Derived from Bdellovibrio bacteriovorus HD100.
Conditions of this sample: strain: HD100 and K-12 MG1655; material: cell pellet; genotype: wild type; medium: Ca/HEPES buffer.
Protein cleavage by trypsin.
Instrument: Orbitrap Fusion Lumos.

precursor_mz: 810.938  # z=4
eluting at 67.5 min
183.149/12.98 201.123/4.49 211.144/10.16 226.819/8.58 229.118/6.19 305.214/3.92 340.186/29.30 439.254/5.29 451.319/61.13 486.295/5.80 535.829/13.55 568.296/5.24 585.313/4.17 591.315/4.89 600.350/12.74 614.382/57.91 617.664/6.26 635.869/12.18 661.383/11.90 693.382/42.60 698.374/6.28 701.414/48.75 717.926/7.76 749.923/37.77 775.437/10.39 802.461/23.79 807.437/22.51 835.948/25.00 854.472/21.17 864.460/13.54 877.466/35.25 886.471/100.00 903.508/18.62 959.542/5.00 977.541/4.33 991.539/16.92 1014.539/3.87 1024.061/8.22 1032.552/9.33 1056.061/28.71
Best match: (+304.21)-M(+15.99)SK(+304.21)VEADLNGTPIEVETTSYK(+304.21) [highly likely, 90%]
Modified residues: a TMTpro tag on the N-terminus, oxidation on M1, a TMTpro tag on K3 and a TMTpro tag on K21 | Monoisotopic mass: 3239.7417 Da | Matched intensity: 60% | Cleavages seen: 12 of 20 | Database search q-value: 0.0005 | Protein match: Major outer membrane protein (Bd0427, Q6MQN4)
Explained peaks: y1 (451.319) | y2 (614.382) | y3 (701.414) | b7^2+ (693.382) | b8^2+ (749.923) | b11-17^2+ (877.466) | internal-PIE (340.186) | y4 (802.461) | y5 (903.508) | b4^2+ (535.829) | internal-PI-28 (183.149) | b5^2+ (600.350) | b6^2+ (635.869) | internal-PI (211.144) | y6 (1032.552) | internal-VE (229.118) | b3^2+ (486.295) | internal-PIEV (439.254) | y18^4+ (568.296) | internal-VE-28 (201.123) | intact tag (305.214) | y6-18 (1014.539)